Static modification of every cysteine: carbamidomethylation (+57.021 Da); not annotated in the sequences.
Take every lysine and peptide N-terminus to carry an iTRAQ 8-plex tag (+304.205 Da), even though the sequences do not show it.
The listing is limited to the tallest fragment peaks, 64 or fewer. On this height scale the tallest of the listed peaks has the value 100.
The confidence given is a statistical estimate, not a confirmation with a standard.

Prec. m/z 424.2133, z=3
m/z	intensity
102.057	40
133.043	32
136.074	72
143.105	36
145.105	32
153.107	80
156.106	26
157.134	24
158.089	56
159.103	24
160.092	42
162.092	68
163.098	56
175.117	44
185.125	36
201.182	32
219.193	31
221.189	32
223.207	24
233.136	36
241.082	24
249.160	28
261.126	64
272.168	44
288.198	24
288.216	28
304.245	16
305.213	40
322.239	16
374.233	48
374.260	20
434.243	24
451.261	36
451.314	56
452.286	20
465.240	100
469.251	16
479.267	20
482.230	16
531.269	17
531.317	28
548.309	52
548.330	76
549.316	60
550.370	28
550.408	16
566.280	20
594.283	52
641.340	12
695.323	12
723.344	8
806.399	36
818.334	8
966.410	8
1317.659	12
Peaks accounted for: 133.043 Imm-C(cam) | 136.074 Imm-Y | 158.089 y1-NH3+ | 175.117 y1+ | 288.198 y2+ | 434.243 y3-NH3+ | 451.261 y3+ | 465.240 b1+ | 548.309 y4+ | 566.280 a2+ | 594.283 b2+ | 695.323 a3+ | 806.399 y6+
Candidate sequences:
  CEEPYLR, probability 99%
Modifications: only the fixed ones; Elemental formula: C48[13C]7H87N14[15N]O17S; Calculated mass: 1269.6330 Da; Bonds covered: 6 of 6; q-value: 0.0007; Protein: EGF-like domain-containing protein (FBLN5, A0ABI7XRR0); Position in protein: 320-326; Precursor neutral mass: 1269.618 Da; Order taken from the database: none

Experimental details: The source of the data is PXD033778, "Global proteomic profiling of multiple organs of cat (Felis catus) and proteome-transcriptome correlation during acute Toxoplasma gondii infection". Species of origin: Felis catus. Tissue lysed in urea/thiourea, trypsin digestion, 8-plex iTRAQ labelling, SCX into 20 fractions, nanoLC on C18, TripleTOF 5600 data-dependent acquisition. Sample conditions: time: 7 days post-infection. Enzyme used for proteolysis: trypsin. Measurements were performed with TripleTOF 5600 as the instrument.